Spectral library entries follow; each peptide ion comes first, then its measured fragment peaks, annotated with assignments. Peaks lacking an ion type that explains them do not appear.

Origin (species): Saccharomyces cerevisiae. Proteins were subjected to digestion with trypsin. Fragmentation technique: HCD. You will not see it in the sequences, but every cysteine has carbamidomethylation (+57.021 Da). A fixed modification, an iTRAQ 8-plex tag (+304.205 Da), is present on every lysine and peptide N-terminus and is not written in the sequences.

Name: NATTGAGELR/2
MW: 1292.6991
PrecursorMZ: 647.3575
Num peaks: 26
158.092 21 y1-NH3
175.119 100 y1
186.087 6 int. GAG
271.176 24 y2-NH3
288.203 89 y2
305.214 5 intact tag
315.130 6 int. GAGE
391.263 7 a1
419.257 26 b1
457.240 7 y4-NH3
462.300 6 a2
474.267 8 y4
490.295 17 b2
528.277 6 y5-NH3
545.304 7 y5
585.298 8 y6-NH3
591.342 12 b3
602.325 21 y6
692.390 7 b4
703.373 13 y7
749.411 16 b5
804.419 10 y8
820.446 7 b6
875.457 19 y9
877.469 13 b7
1006.510 9 b8
Estimated probability: 99%

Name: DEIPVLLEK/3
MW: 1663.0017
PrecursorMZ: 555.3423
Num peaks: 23
169.133 17 int. PV-CO
197.128 11 int. PV
199.180 6 int. LL-CO
215.139 3 int. EI-CO
227.175 2 int. LL
243.134 1 int. EI
305.214 6 intact tag
310.212 3 int. IPV
420.241 26 b1
451.320 27 y1
521.289 18 a2
549.284 88 b2
562.352 6 y2-H2O
580.363 28 y2
634.373 23 a3
644.358 3 b3-H2O
662.368 100 b3
693.447 12 y3
759.421 10 b4
806.531 5 y4
830.494 6 a5
858.489 20 b5
971.573 1 b6
Estimated probability: 99%